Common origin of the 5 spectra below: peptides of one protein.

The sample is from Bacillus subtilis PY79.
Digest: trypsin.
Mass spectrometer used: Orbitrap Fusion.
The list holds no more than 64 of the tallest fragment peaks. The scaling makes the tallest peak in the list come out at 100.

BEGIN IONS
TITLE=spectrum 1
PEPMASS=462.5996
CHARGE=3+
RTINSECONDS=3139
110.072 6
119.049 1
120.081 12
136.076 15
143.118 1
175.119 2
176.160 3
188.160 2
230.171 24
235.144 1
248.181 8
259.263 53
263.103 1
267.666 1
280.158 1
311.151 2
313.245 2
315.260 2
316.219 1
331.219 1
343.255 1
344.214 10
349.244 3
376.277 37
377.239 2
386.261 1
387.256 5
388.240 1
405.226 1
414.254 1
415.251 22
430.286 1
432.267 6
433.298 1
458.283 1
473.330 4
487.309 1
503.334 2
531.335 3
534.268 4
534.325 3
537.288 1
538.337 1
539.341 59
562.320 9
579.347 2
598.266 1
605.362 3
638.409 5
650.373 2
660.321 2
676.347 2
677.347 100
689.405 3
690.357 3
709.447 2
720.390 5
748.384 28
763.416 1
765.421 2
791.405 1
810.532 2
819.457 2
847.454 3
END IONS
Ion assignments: y1 376.277; y2 539.341; y3 638.409; y4 709.447; b1 344.214; b2 415.251; b3 562.320; b4 677.347; b5 748.384; b6 847.454; b4-NH3 660.321; a1 316.219; a2 387.256; a3 534.325; a5 720.390; a6 819.457; int. FD 263.103; F immonium 120.081; Y immonium 136.076; whole tag 230.171
Proposed sequence: (+229.16)-NAFDAVYK(+229.16)
ID confidence: 99%

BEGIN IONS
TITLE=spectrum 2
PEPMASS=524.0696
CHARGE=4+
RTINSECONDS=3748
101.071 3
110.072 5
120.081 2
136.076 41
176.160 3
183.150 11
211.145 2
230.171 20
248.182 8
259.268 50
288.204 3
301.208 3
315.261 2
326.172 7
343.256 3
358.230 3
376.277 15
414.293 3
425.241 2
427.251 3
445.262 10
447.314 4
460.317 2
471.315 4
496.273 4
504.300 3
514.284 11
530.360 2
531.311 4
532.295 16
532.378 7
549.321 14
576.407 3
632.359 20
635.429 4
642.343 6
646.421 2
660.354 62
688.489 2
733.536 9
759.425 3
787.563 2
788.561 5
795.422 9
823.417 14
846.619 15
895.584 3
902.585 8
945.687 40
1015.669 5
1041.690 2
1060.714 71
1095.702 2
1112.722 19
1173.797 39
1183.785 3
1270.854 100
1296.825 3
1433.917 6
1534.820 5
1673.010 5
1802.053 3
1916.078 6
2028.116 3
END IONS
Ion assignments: y1 376.277; y2 733.536; y3 846.619; y4 945.687; y5 1060.714; y6 1173.797; y7 1270.854; y8 1433.917; b1 301.208; b2 358.230; b3 445.262; b4 532.295; b5 660.354; b6 823.417; b3-H2O 427.251; b4-H2O 514.284; b5-H2O 642.343; a4 504.300; a5 632.359; a6 795.422; int. PI-CO 183.150; int. PI 211.145; int. PID 326.172; int. PIDV 425.241; int. PIDVLK(+229.16) 895.584; Q immonium 101.071; Y immonium 136.076; whole tag 230.171
Proposed sequence: (+229.16)-AGSSQYPIDVLK(+229.16)K(+229.16)
ID confidence: 99%

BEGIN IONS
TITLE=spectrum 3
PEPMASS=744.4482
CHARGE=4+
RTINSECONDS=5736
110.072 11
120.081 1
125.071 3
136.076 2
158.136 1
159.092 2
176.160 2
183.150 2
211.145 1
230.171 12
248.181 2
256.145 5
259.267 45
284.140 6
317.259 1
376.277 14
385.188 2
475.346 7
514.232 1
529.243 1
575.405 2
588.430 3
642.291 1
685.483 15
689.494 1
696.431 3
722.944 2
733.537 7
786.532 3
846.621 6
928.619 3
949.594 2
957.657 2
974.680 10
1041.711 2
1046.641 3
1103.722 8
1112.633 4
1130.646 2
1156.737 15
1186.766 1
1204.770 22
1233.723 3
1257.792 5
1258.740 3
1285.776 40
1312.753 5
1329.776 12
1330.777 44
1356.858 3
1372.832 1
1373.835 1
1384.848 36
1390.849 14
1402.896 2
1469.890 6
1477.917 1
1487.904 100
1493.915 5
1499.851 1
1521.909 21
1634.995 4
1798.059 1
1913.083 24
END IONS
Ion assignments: y1 376.277; y2 475.346; y3 588.430; y4 685.483; y5 786.532; y6 949.594; b4 928.619; b5 1041.711; b6 1156.737; b7 1285.776; b8 1384.848; b9 1521.909; b10 1634.995; b11 1798.059; b12 1913.083; a7 1257.792; a8 1356.858; a9 1493.915; int. HIYD 529.243; H immonium 110.072; Y immonium 136.076; whole tag 230.171
Proposed sequence: (+229.16)-K(+229.16)VLELDEVHIYDLYTPLVK(+229.16)
ID confidence: 90%

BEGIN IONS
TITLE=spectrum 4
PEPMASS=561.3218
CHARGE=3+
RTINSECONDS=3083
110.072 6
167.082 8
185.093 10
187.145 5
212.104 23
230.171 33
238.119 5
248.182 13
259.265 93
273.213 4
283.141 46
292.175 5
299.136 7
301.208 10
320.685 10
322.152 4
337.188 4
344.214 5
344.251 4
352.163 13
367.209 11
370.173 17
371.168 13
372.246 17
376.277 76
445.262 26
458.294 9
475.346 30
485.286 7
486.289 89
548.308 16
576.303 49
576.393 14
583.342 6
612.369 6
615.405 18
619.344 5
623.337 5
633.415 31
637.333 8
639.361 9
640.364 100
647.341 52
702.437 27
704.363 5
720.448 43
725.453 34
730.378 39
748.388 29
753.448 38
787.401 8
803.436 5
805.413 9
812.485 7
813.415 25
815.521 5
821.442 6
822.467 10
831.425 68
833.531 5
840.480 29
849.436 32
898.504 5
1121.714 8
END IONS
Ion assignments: y1 376.277; y2 475.346; y3 576.393; y4 633.415; y5 720.448; y6 833.531; b1 344.214; b2 445.262; b3 576.303; b4 647.341; b5 748.388; b6 849.436; y4-H2O 615.405; y5-H2O 702.437; y6-H2O 815.521; b5-H2O 730.378; b6-H2O 831.425; a3 548.308; a4 619.344; a6 821.442; whole tag 230.171
Proposed sequence: (+229.16)-NTMATTLSGTVK(+229.16)
ID confidence: 99%

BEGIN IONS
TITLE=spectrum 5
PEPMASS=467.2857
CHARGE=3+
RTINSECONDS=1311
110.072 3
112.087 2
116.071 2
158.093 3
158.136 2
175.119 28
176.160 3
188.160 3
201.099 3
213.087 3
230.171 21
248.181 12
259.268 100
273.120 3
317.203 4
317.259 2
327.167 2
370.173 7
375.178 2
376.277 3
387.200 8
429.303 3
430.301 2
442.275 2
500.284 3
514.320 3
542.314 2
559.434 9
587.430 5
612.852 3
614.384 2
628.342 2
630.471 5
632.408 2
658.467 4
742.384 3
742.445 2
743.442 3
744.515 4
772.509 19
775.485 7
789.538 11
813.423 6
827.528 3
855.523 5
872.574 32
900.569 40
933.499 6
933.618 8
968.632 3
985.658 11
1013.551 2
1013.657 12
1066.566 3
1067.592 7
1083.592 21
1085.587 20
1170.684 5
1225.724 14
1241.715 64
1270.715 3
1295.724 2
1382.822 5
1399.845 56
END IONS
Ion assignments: y1 175.119; y3 387.200; y4 500.284; y5 628.342; y6 742.384; y7 813.423; b1 587.430; b2 658.467; b3 772.509; b4 900.569; b5 1013.657; b7 1225.724; y1-NH3 158.093; y2-NH3 273.120; y3-NH3 370.173; b4-NH3^2+ 442.275; a1 559.434; a2 630.471; a3 744.515; a4 872.574; a5 985.658; precursor 1399.845; R-NH3 immonium 112.087; whole tag 230.171
Proposed sequence: (+229.16)-K(+229.16)ANQLPDR
ID confidence: 99%

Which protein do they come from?
Oligopeptidase PepF (pepF, O31605).

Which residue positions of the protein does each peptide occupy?
KANQLPDR (67-74), NAFDAVYK (282-289), NTMATTLSGTVK (296-307), KVLELDEVHIYDLYTPLVK (359-377), AGSSQYPIDVLKK (623-635).

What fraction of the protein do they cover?
9% of the protein: 60 of 670 residues.